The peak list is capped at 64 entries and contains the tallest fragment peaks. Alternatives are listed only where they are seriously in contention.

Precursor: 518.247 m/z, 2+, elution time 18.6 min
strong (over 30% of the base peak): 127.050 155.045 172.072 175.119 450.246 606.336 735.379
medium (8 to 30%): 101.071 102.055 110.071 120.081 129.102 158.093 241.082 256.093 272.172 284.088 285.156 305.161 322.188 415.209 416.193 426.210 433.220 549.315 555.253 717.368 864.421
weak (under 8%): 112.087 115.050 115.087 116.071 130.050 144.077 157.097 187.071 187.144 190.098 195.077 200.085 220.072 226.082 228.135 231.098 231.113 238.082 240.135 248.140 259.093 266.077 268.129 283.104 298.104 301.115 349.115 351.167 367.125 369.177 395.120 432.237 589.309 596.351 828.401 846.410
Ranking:
1. GNEEGVQFR - 99%
Calculated mass: 1034.4781 Da; Share of listed intensity explained: 72%; Backbone bonds with an ion: 7 of 8; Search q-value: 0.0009; Observed mass: 1034.479 Da
Peak annotations: y5 at 606.336, y1 at 175.119, y6 at 735.379, y3 at 450.246, b2 at 172.072, b2-NH3 at 155.045, y2 at 322.188, y1-NH3 at 158.093, internal GV-CO at 129.102, y7 at 864.421, b3-NH3 at 284.088, y3-NH3 at 433.220, y2-NH3 at 305.161, imm. E at 102.055, y4 at 549.315, internal GVQ at 285.156, internal EE-H2O at 241.082, imm. Q at 101.071, y6-H2O at 717.368, imm. F at 120.081, y7-H2O at 846.410, imm. R-NH3 at 112.087, y5-NH3 at 589.309, internal GV at 157.097, b3 at 301.115, b3-H2O at 283.104, internal EG at 187.071, y3-H2O at 432.237, internal VQ at 228.135, a2 at 144.077, internal EE-CO at 231.098, internal EE at 259.093

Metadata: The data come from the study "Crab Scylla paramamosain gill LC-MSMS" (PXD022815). The sample was obtained from Scylla paramamosain. Peptides were generated by digestion with trypsin. The peptide ions were fragmented by HCD; the mass spectrometer was Orbitrap Fusion Lumos.